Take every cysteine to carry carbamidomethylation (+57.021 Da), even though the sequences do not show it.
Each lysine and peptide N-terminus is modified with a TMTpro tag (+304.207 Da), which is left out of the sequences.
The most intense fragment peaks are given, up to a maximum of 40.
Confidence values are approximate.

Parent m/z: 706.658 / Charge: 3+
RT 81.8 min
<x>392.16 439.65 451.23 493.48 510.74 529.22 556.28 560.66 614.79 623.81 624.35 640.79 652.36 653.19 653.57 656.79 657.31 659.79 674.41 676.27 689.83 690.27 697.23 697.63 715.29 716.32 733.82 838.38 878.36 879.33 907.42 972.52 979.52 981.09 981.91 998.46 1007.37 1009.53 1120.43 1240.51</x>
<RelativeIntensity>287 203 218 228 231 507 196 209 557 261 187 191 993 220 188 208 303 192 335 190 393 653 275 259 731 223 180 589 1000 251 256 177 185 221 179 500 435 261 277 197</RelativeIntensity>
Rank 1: FAEWCLEYGEHGCR
Certainty: high
Bond coverage: 9 of 13
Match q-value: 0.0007
Protein: Glutathione S-transferase LANCL1 (LANCL1, F7B2A9)
Protein positions: 351-364
Organism: Macaca mulatta
Observed mass: 2116.952 Da
Fragment matches: {"y3 +GCR": 392.16, "y4 +H": 529.22, "y6 +GE": 715.29, "y7 +Y": 878.36, "y7++": 439.65, "y8 +E": 1007.37, "y9 +L": 1120.43, "y9++": 560.66, "y10++ +C": 640.79, "y11++ +W": 733.82, "b3 +FAE": 652.36, "b4 +W": 838.38, "b5 +C": 998.46, "b7 +LE": 1240.51, "b13++": 972.52, "y6-H2O": 697.23, "a3": 624.35, "y13+++ or b6++": 556.28, "b3 isotope": 653.19, "y6 isotope": 716.32, "y7 isotope": 879.33}

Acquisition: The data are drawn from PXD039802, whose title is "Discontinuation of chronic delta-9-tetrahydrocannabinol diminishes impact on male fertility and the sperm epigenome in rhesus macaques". Species of origin: Macaca mulatta. Sample conditions: run type: fraction series; material: seminal fluid; mixed conditions: pre-THC, moderate THC, heavy THC and post-discontinuation samples plus pooled reference. Proteins were proteolysed with trypsin. Acquired on Orbitrap Fusion. Fragment m/z values are accurate only to about 0.5.